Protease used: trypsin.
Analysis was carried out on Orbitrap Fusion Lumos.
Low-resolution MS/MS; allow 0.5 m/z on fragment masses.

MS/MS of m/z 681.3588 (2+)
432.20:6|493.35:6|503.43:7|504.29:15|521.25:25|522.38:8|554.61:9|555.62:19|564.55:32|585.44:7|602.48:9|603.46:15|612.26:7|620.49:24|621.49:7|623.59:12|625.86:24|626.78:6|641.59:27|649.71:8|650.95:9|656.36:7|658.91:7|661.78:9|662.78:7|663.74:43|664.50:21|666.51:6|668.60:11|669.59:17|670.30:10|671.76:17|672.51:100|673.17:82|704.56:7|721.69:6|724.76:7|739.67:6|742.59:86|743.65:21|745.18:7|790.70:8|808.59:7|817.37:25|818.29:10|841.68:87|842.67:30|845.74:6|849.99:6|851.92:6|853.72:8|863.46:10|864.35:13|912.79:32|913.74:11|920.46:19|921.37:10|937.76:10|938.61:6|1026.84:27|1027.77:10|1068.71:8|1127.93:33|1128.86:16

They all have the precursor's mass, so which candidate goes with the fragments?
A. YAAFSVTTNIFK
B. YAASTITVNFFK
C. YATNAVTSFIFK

Choose C, YATNAVTSFIFK.

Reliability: 99%
Matched peaks: 672.51 = precursor-H2O^2; 841.68 = y7; 742.59 = y6; 1127.93 = y10; 564.55 = y10^2; 912.79 = y8; 842.67 = y7 iso1; 641.59 = y5; 1026.84 = y9; 521.25 = b5; 620.49 = b6; 743.65 = y6 iso1; 1128.86 = y10 iso1; 603.46 = b6-NH3; 504.29 = b5-NH3; 623.59 = y5-H2O; 913.74 = y8 iso1; 1027.77 = y9 iso1; 937.76 = b9-H2O; 554.61 = y4; 602.48 = b6-H2O; 790.70 = b8-H2O; 1068.71 = b10; 522.38 = b5 iso1; 621.49 = b6 iso1; 808.59 = b8; 704.56 = b7-NH3; 503.43 = b5-H2O; 493.35 = a5; 721.69 = b7